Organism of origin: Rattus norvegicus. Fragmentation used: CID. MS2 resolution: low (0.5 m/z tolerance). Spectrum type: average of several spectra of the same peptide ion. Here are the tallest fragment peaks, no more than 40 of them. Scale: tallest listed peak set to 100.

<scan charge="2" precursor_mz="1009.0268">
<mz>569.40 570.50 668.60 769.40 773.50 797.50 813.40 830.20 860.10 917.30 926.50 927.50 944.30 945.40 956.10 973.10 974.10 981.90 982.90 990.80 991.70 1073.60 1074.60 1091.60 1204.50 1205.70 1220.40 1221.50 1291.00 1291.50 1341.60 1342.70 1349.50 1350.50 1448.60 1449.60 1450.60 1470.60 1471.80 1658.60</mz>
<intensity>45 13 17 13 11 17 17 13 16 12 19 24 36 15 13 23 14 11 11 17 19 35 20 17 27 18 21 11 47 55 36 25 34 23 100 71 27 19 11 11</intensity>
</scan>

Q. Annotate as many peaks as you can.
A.
569.40: y5
668.60: y6 +V
797.50: y7 +E
926.50: y8 +E
1073.60: y9 +F
1204.50: y10 +M
1341.60: y11 +H
1470.60: y12 +E
860.10: y14++ +TF
813.40: b7
944.30: b8 +M
1091.60: b9 +F
1220.40: b10 +E
1349.50: b11 +E
1448.60: b12 +V
773.50: b13++ +P
1658.60: b14 +I
570.50: y5 isotope
945.40: b8 isotope
1074.60: y9 isotope
1205.70: y10 isotope
1221.50: b10 isotope
1342.70: y11 isotope
1350.50: b11 isotope
1449.60: b12 isotope

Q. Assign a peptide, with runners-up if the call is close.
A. ANITFEHMFEEVPIVIK [confident]

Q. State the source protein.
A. Eukaryotic translation initiation factor 3 subunit H (Eif3h, Q6P9U8), residues 190 to 206.